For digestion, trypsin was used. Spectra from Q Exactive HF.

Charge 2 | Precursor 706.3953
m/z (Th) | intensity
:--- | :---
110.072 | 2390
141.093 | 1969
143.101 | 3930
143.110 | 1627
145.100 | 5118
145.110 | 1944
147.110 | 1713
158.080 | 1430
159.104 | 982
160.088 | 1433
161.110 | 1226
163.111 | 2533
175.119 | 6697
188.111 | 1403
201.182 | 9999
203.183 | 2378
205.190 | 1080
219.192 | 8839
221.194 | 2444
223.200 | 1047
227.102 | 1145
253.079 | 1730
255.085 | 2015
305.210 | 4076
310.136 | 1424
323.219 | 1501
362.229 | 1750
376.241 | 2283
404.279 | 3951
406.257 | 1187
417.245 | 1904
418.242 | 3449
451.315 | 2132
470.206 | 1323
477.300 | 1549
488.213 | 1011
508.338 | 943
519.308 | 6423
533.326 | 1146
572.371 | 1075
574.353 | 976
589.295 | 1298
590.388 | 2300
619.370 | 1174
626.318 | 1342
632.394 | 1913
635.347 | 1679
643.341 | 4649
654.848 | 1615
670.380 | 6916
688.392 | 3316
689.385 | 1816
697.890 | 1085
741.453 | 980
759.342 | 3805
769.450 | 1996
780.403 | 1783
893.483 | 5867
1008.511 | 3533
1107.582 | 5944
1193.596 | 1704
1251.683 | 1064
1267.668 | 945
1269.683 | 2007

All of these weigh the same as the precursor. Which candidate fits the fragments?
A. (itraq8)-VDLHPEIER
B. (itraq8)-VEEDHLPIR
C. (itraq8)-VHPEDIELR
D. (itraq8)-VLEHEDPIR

A, which is (itraq8)-VDLHPEIER. For the b and y ions, the match counts are 10 for A, 4 for B, 4 for C and 3 for D.

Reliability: 0.99
Ion assignments: {"110.072": "immonium H", "175.119": "y_1", "404.279": "b_1", "417.245": "y_3", "519.308": "b_2", "626.318": "y_5-NH3", "632.394": "b_3", "643.341": "y_5", "741.453": "a_4", "769.450": "b_4", "780.403": "y_6", "893.483": "y_7", "1008.511": "y_8"}